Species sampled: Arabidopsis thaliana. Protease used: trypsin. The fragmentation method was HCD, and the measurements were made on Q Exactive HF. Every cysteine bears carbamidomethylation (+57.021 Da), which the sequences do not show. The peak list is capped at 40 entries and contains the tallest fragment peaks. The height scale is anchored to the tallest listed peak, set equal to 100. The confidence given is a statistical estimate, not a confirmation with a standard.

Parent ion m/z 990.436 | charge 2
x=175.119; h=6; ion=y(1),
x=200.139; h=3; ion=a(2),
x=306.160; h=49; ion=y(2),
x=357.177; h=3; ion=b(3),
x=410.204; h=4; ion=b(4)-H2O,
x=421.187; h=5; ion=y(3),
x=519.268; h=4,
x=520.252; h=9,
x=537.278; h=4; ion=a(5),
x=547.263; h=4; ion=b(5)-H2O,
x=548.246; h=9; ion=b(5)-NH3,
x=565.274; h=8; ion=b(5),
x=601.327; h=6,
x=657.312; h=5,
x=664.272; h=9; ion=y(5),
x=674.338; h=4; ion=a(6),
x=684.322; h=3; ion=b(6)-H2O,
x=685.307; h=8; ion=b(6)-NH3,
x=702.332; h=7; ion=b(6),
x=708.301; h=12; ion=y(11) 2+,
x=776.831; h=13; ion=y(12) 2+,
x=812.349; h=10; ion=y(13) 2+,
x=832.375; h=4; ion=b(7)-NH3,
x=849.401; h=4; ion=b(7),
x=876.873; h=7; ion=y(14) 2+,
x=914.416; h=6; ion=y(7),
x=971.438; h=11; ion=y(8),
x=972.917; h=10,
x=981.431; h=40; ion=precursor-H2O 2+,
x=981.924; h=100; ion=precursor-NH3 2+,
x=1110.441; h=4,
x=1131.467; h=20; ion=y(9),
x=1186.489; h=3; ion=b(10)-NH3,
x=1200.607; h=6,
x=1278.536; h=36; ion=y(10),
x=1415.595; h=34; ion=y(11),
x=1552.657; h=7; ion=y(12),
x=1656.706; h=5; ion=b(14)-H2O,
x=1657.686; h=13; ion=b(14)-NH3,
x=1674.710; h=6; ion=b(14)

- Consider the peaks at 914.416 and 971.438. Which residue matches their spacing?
  Delta = 57.022; match: glycine (G) (residue mass 57.021).

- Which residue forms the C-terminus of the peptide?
  Arginine, i.e. R.

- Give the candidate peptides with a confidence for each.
  QVEAHHFCGHINEDMR, firm, 99%